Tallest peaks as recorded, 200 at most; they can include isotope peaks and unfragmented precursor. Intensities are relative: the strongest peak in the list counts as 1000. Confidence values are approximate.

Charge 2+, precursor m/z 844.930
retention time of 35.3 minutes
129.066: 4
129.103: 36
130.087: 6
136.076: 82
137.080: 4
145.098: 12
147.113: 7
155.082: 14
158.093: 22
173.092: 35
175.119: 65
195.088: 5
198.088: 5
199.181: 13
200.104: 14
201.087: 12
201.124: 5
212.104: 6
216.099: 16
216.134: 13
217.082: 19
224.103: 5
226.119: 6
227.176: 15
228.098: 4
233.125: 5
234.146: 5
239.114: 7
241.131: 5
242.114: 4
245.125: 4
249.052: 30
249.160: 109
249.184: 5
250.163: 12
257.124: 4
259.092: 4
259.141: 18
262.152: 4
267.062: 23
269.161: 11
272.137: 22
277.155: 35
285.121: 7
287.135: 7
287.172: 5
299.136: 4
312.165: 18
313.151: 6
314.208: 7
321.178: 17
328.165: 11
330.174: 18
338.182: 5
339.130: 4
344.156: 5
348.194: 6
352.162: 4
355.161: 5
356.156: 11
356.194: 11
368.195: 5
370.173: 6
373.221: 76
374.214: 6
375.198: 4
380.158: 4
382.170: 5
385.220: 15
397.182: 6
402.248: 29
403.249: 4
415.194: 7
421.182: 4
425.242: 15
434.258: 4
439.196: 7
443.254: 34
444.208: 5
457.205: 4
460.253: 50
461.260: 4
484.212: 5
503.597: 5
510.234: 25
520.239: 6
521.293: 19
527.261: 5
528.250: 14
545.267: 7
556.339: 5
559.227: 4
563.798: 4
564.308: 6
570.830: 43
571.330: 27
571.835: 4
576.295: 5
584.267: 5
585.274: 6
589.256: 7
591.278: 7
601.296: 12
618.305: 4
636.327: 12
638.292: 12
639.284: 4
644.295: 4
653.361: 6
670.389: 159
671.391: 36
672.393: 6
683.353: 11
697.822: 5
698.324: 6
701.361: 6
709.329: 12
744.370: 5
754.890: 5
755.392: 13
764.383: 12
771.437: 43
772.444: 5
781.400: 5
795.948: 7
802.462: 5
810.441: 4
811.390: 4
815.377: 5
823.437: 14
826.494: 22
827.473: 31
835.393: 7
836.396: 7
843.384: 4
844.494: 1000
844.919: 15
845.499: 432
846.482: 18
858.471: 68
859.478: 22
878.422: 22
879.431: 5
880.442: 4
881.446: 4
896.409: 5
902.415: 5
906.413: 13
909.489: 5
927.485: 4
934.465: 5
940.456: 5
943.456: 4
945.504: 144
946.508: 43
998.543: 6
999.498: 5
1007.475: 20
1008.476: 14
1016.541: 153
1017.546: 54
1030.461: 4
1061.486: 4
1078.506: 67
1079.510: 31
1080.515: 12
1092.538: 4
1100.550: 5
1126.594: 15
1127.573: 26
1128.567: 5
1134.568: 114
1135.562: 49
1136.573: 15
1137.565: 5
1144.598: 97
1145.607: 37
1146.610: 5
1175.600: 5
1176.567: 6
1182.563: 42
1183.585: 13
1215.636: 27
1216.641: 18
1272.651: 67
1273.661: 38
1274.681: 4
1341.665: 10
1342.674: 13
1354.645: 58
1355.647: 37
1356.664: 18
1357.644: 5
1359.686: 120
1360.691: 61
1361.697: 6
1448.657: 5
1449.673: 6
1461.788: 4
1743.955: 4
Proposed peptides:
- ATR(cit)SGAQASSTPLSPTR, near certain, 99%
Mods: citrullination on R3; Molecular formula: C68H117N23O27; Bond coverage: 13 of 16; From protein: Prelamin-A/C (LMNA, P02545); Species: Homo sapiens; Observed mass: 1687.845 Da
Peak annotations: 129.066 int GA, 145.098 a2, 155.082 b2-H2O, 158.093 y1-NH3, 173.092 b2, 175.119 y1, 198.088 int SGA-H2O, 200.104 int AQ, 201.124 int LS, 216.099 int SGA, 245.125 int R(cit)S, 257.124 int GAQ, 259.141 y2-NH3, 287.135 int QAS, 312.165 b3-H2O, 313.151 b3-NH3, 328.165 int GAQA, 330.174 b3, 344.156 int SGAQ, 356.194 y3-NH3, 373.221 y3, 457.205 b5-NH3, 460.253 y4, 461.260 y4 isotope, 510.234 b11^2, 527.261 b6-H2O, 528.250 b6-NH3, 545.267 b6, 563.798 y11-H2O^2, 653.361 y6-NH3, 670.389 y6, 671.391 y6 isotope, 672.393 y6 2nd isotope, 744.370 b8, 771.437 y7, 772.444 y7 isotope, 858.471 y8, 859.478 y8 isotope, 927.485 y9-H2O, 945.504 y9, 946.508 y9 isotope, 998.543 y10-H2O, 999.498 y10-NH3, 1016.541 y10, 1017.546 y10 isotope, 1126.594 y11-H2O, 1127.573 y11-NH3, 1128.567 y11-NH3 isotope, 1144.598 y11, 1145.607 y11 isotope, 1146.610 y11 2nd isotope, 1215.636 y12, 1216.641 y12 isotope, 1272.651 y13, 1273.661 y13 isotope, 1341.665 y14-H2O, 1342.674 y14-NH3, 1359.686 y14, 1360.691 y14 isotope, 1361.697 y14 2nd isotope

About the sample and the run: This sample is of Homo sapiens origin. Conditions of this sample: material: colon mucosa biopsy (sigmoid); clinical group: ulcerative colitis (non-inflamed tissue); method: nanoLC C18, Q Exactive Plus, positive DDA, label-free. Digestion of the proteins employed trypsin. Ion dissociation was performed by HCD.